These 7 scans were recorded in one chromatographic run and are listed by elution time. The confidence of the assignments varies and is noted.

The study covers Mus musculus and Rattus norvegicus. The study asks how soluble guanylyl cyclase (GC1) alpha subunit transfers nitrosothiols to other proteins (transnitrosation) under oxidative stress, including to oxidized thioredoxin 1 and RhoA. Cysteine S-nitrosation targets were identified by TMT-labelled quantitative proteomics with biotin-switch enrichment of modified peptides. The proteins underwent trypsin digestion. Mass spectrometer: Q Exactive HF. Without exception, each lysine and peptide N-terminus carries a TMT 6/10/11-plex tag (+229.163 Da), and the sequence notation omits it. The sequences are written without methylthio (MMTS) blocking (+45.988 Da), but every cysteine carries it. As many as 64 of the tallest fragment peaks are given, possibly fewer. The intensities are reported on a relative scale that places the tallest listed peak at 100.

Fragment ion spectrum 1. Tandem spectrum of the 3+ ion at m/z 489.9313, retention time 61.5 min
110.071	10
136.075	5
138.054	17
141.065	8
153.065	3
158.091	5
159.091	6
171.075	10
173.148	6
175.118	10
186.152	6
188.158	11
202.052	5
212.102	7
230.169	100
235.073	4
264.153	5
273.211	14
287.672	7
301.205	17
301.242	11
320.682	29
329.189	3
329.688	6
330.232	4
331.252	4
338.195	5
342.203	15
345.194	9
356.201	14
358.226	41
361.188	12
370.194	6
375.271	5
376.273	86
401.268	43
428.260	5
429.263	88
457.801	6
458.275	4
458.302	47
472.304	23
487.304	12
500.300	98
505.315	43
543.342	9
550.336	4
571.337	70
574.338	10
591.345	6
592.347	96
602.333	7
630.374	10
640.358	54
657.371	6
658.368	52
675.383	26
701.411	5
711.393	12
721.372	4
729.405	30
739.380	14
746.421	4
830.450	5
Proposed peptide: AGAAASAM[+15.9949]SEK
Match confidence: 0.99
Runners-up: none found
PTMs: oxidation on M8 | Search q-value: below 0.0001 | Precursor neutral mass: 1466.772 Da
Ions assigned: tag ion = 230.169, internal-M[+15.9949]S = 235.073, a1 = 273.211, y3-H2O 2+ = 287.672, b1 = 301.205, a2 = 330.232, y4-CH4SO 2+ = 338.195, b2 = 358.226, y4-H2O 2+ = 361.188, y4 2+ = 370.194, y1 = 376.273, a3 = 401.268, b3 = 429.263, a4 = 472.304, y2-H2O = 487.304, b4 = 500.300, y2 = 505.315, a5 = 543.342, b5 = 571.337, y3-H2O = 574.338, y3 = 592.347, a6 = 630.374, b6-H2O = 640.358, b6 = 658.368, y4-CH4SO = 675.383, a7 = 701.411, b7-H2O = 711.393, y4-H2O = 721.372, b7 = 729.405, y4 = 739.380, y5-CH4SO = 746.421

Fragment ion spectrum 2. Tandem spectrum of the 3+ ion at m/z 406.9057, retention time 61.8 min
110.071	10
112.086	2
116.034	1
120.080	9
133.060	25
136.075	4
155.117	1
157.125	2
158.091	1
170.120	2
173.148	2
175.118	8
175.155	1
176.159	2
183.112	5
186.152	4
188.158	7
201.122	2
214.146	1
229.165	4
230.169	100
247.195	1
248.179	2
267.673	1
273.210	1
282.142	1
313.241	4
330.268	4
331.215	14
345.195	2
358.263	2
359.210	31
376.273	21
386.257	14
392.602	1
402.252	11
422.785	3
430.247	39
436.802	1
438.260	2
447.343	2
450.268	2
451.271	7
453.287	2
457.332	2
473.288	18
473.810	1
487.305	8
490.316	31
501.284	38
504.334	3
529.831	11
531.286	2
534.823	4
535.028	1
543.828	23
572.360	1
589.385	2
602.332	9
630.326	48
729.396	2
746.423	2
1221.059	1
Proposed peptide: EAAEVKN
Match confidence: 0.99
Runners-up: none found
PTMs: only the fixed ones | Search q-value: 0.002 | Precursor neutral mass: 1217.695 Da
Ions assigned: y1-NH3 = 116.034, y1 = 133.060, tag ion = 230.169, a1 = 331.215, b1 = 359.210, a2 = 402.252, b2 = 430.247, internal-VK = 457.332, a3 = 473.288, y2 = 490.316, b3 = 501.284, b6-H2O 2+ = 534.823, b6 2+ = 543.828, y3-NH3 = 572.360, y3 = 589.385, a4 = 602.332, b4 = 630.326, b5 = 729.396

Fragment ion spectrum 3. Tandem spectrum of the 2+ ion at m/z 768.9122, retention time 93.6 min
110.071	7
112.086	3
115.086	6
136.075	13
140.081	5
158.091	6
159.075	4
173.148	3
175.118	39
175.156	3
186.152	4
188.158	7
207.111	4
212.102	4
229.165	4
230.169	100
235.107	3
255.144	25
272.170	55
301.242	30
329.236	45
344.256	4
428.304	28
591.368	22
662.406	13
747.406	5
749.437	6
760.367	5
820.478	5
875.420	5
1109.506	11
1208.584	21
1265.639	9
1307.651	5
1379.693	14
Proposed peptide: VVYASATGASEPR
Match confidence: 0.99
Runners-up: none found
PTMs: only the fixed ones | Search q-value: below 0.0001 | Precursor neutral mass: 1535.810 Da
Ions assigned: immonium R-NH3 = 112.086, immonium Y = 136.075, y1-NH3 = 158.091, internal-AS = 159.075, y1 = 175.118, internal-YA-CO = 207.111, tag ion = 230.169, internal-YA = 235.107, y2-NH3 = 255.144, y2 = 272.170, a1 = 301.242, b1 = 329.236, b2 = 428.304, b3 = 591.368, b4 = 662.406, b5 = 749.437, b6 = 820.478, y9 = 875.420, y11 = 1109.506, y12 = 1208.584, b11 = 1265.639

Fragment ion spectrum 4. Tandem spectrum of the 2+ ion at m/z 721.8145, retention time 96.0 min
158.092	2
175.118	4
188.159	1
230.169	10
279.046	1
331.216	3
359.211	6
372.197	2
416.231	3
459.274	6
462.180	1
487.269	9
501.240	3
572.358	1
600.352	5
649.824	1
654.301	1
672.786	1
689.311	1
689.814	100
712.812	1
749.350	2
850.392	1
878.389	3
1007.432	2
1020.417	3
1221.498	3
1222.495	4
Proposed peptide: EGALCEENM[+15.9949]R
Match confidence: 0.99
Runners-up: none found
PTMs: oxidation on M9 | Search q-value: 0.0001 | Precursor neutral mass: 1441.614 Da
Ions assigned: y1-NH3 = 158.092, y1 = 175.118, tag ion = 230.169, a1 = 331.216, b1 = 359.211, y3-CH4SO = 372.197, b2 = 416.231, a3 = 459.274, b3 = 487.269, y4-CH4SO = 501.240, a4 = 572.358, b4 = 600.352, precursor-CH4SO 2+ = 689.814, precursor-H2O 2+ = 712.812, b5 = 749.350, a6 = 850.392, b6 = 878.389, b7 = 1007.432, y9-CH4SO = 1020.417

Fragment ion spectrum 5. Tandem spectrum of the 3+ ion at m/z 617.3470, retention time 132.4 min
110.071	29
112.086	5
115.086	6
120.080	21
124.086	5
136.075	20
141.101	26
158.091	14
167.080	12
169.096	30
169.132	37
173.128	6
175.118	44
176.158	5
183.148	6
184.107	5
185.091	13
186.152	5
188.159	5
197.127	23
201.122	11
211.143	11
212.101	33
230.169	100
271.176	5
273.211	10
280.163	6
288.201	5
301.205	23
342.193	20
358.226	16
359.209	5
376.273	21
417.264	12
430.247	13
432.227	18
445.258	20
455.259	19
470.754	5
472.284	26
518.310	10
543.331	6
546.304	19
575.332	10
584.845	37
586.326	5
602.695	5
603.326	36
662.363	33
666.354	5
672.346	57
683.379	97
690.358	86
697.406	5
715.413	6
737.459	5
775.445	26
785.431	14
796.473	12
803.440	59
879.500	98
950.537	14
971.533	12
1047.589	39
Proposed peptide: AGSTGSLPAPVPNPSLR
Match confidence: 0.99
Runners-up: none found
PTMs: only the fixed ones | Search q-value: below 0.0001 | Precursor neutral mass: 1849.019 Da
Ions assigned: immonium R-NH3 = 112.086, internal-PA-CO = 141.101, y1-NH3 = 158.091, internal-PS-H2O = 167.080, internal-PA = 169.096, internal-PV-CO = 169.132, internal-SL-CO = 173.128, y1 = 175.118, internal-LP-CO = 183.148, internal-PN-CO = 184.107, internal-PS = 185.091, internal-PV = 197.127, internal-SL = 201.122, internal-LP = 211.143, internal-PN = 212.101, tag ion = 230.169, y2-NH3 = 271.176, a1 = 273.211, y2 = 288.201, b1 = 301.205, y6 2+ = 342.193, b2 = 358.226, a3 = 417.264, b3 = 445.258, y4-NH3 = 455.259, y4 = 472.284, a4 = 518.310, b4 = 546.304, a5 = 575.332, y5 = 586.326, b5 = 603.326, a6 = 662.363, y6-NH3 = 666.354, b6-H2O = 672.346, y6 = 683.379, b6 = 690.358, a7 = 775.445, b7-H2O = 785.431, b7 = 803.440, y8 = 879.500, y9 = 950.537, b9 = 971.533, y10 = 1047.589

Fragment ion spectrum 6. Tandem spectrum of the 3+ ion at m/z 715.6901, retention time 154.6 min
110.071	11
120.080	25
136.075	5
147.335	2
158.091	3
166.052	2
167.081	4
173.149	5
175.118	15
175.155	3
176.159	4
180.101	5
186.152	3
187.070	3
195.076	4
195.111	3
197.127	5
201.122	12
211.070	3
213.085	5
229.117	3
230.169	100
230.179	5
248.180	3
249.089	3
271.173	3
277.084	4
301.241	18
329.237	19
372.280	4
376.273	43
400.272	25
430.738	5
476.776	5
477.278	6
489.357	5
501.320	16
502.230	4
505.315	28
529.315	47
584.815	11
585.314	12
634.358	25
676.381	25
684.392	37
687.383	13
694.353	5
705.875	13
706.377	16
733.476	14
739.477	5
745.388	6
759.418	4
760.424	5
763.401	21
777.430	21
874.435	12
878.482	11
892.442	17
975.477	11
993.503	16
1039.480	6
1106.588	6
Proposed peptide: VAEFTTDLM[+15.9949]EEEEK
Match confidence: 0.99
Runners-up: none found
PTMs: oxidation on M9 | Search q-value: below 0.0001 | Precursor neutral mass: 2144.048 Da
Ions assigned: immonium F = 120.080, internal-DL-CO = 201.122, internal-DL = 229.117, tag ion = 230.169, internal-M[+15.9949]E-CO = 249.089, internal-M[+15.9949]E = 277.084, a1 = 301.241, b1 = 329.237, a2 = 372.280, y1 = 376.273, b2 = 400.272, a3 = 501.320, y2 = 505.315, b3 = 529.315, y3 = 634.358, b4 = 676.381, precursor-CH4SO 3+ = 694.353, y4-H2O = 745.388, b5-H2O = 759.418, y4 = 763.401, b5 = 777.430, y5-H2O = 874.435, b6 = 878.482, y5 = 892.442, y6-CH4SO = 975.477, b7 = 993.503, y6 = 1039.480, b8 = 1106.588

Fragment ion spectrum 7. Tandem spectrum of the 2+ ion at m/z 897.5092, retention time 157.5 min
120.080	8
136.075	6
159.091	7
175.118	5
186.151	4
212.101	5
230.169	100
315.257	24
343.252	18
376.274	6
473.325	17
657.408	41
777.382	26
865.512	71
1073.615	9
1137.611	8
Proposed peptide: IM[+15.9949]NTFSVVPSPK
Match confidence: 0.75
Runners-up: ILNSFSVM[+15.9949]PSPK 0.05; none of these 0.20
Precursor neutral mass: 1793.004 Da
Ions assigned (best match): immonium F = 120.080, tag ion = 230.169, a1 = 315.257, b1 = 343.252, y1 = 376.274, y2 = 473.325, y4 = 657.408, precursor-CH4SO 2+ = 865.512, b8-CH4SO = 1073.615, b8 = 1137.611